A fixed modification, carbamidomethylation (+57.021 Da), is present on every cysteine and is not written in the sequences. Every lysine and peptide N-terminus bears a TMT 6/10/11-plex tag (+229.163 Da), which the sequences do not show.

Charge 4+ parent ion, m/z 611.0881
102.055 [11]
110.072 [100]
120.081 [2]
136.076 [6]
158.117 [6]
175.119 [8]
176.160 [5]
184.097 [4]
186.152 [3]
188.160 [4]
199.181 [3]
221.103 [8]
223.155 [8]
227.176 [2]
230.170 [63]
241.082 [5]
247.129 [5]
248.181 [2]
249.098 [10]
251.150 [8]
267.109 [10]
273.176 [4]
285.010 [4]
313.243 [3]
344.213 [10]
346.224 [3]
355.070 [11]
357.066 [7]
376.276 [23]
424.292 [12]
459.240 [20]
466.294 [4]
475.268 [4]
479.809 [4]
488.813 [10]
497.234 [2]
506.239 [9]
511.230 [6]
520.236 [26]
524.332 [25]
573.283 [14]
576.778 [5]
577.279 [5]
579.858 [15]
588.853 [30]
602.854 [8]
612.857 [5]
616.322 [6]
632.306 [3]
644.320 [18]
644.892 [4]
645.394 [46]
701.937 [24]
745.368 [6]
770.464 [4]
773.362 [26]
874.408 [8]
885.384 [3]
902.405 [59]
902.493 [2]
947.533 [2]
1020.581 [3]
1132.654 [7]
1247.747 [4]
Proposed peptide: NDNAEEHLLEAENKK 0.99
Mods: only the fixed ones | Monoisotopic mass: 2440.3167 Da | Precursor error: +2.7 ppm | Source protein: B-cell receptor-associated protein 29 (Bcap29, Q61334) | Location: 164-178 | Species: Mus musculus | Measured neutral mass: 2440.323 Da
Matched peaks:
mz,ion
110.072,immonium H
230.170,cleaved tag
902.405,b6
645.394,y7^2+
588.853,y6^2+
520.236,b7^2+
773.362,b5
524.332,y5^2+
701.937,y8^2+
376.276,y1
459.240,b2
644.320,b4
573.283,b3
424.292,y3^2+
102.055,immonium E
249.098,internal EH-H2O
488.813,y4^2+
344.213,b1
267.109,internal EH
223.155,internal HL-CO
874.408,a6
251.150,internal HL
616.322,a4
745.368,a5
511.230,b7-H2O^2+
577.279,b8^2+ 13C
576.778,b8^2+
479.809,y4-H2O^2+
770.464,y9^2+
885.384,b6-NH3
199.181,internal LL-CO
227.176,internal LL

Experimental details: Derived from Mus musculus. Sample details: strain: C57BL/6 background; material: tibialis anterior muscle; health: mixed: healthy and Duchenne muscular dystrophy models; multiplexed genotypes: wild type, mdx, mdx52 (3 mice each); fraction: IEF fraction 56. Enzymatic digestion was performed using trypsin. MS2 spectra: HCD, acquired on Q Exactive.